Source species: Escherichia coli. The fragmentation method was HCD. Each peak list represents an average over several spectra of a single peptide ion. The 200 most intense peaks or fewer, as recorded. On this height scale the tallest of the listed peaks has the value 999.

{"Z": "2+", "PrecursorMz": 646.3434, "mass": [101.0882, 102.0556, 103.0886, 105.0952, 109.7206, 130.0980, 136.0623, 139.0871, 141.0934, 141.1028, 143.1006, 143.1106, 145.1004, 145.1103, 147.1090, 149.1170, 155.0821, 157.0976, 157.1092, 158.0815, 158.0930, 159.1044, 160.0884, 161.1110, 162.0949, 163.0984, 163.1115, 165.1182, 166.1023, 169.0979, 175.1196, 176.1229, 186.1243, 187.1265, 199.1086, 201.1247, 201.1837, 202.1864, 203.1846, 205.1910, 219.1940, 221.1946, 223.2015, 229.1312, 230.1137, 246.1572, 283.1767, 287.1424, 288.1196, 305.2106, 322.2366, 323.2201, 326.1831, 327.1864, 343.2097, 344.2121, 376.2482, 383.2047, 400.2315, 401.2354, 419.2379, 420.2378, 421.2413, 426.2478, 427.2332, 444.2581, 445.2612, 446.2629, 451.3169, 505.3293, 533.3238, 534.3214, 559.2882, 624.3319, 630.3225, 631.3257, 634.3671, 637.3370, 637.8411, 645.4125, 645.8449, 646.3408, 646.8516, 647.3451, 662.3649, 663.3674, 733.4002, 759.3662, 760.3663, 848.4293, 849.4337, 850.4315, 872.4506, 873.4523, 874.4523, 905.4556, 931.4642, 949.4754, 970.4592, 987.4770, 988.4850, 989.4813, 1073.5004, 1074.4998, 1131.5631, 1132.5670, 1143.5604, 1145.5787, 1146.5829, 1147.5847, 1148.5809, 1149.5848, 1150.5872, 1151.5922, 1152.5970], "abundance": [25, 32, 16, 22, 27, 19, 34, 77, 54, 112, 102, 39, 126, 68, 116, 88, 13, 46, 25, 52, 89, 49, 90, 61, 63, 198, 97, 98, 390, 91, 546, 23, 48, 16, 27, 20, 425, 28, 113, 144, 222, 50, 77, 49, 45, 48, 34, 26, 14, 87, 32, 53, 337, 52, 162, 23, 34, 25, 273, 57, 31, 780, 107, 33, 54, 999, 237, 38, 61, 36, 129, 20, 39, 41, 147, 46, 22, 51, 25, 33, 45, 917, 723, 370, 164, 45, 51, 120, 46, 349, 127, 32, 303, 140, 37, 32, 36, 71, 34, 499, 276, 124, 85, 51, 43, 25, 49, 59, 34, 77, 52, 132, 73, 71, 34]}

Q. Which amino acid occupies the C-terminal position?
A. Arginine, i.e. R.

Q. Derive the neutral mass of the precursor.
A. Applying (m/z − 1.00728) × 2 yields 1290.672 Da.

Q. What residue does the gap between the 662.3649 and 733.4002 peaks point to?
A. It works out to 71.0353, which fits alanine (A) (residue mass 71.0371).

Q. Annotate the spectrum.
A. 175.1196 y1 +R, 246.1572 y2 +A, 343.2097 y3 +P, 444.2581 y4 +T, 559.2882 y5 +D, 630.3225 y6 +A, 759.3662 y7 +E, 872.4506 y8 +I, 420.2378 b1 +[iTRAQ8plex]-D, 533.3238 b2 +I, 662.3649 b3 +E, 733.4002 b4 +A, 848.4293 b5 +D, 949.4754 b6 +T, 157.1092 y1-H2O, 158.0930 y1-NH3, 229.1312 y2-NH3, 326.1831 y3-NH3, 426.2478 y4-H2O, 427.2332 y4-NH3, 931.4642 b6-H2O, 505.3293 a2, 634.3671 a3, 637.3370 precursor-H2O²⁺, 646.3408 precursor²⁺, 141.1028 int(PA-CO), 169.0979 int(PA), 199.1086 int(TP), 288.1196 int(ADT), 102.0556 E immonium, 305.2106 whole tag, 176.1229 y1 isotope, 327.1864 y3-NH3 isotope, 344.2121 y3 isotope, 421.2413 b1 isotope, 445.2612 y4 isotope, 446.2629 y4 2nd isotope, 534.3214 b2 isotope, 631.3257 y6 isotope, 637.8411 precursor-H2O²⁺ isotope, 646.8516 precursor²⁺ isotope, 647.3451 precursor²⁺ 2nd isotope, 663.3674 b3 isotope, 760.3663 y7 isotope, 849.4337 b5 isotope, 850.4315 b5 2nd isotope, 873.4523 y8 isotope, 874.4523 y8 2nd isotope

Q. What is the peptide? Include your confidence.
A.
* [iTRAQ8plex]-DIEADTPAR (prob. 99%)

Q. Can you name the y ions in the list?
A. y1, y2, y3, y4, y5, y6, y7 and y8.

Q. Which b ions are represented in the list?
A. b1, b2, b3, b4, b5 and b6.

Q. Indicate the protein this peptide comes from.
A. Quinone-dependent D-lactate dehydrogenase (dld, P06149), residues 234 to 242.

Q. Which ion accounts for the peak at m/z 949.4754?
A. The peak at m/z 949.4754 belongs to b6, i.e. the first 6 residues (DIEADT), charge 1+.